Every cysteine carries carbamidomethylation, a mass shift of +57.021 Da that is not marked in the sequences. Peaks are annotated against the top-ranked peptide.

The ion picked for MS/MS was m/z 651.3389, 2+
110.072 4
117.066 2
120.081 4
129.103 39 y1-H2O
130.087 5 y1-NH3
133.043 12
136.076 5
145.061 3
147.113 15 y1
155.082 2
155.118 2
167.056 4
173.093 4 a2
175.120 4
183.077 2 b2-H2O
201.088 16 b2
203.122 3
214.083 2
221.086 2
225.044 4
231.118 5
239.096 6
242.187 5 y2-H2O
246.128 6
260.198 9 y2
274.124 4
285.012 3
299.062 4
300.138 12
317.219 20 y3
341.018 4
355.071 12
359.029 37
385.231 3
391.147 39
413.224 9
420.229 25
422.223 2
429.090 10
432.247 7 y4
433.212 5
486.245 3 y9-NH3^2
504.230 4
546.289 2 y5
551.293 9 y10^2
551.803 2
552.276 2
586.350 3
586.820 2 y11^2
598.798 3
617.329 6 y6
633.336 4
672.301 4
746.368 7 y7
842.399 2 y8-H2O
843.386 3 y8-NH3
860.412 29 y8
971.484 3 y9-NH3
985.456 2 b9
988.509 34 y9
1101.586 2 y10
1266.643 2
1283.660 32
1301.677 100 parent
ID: EAIKNEANN(deam)GLK
Certainty: near certain, 99%
Could also be: none close
Calculated mass: 1300.6623 Da; Mass error: +0.7 ppm; Intensity explained: 53%; Bond coverage: 11 of 11; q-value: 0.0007; Residues whose order the peaks leave open: none

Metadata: Organism(s): Enterobacter cloacae. Recorded for this sample: strain: ATCC 23355; material: cell lysate; extract: streptavidin enrichment of click-labelled proteins. Proteins were cut into peptides with trypsin. MS/MS acquired on Q Exactive Plus. Fragment m/z values are singly charged equivalents where a charge could be assigned, and as recorded otherwise.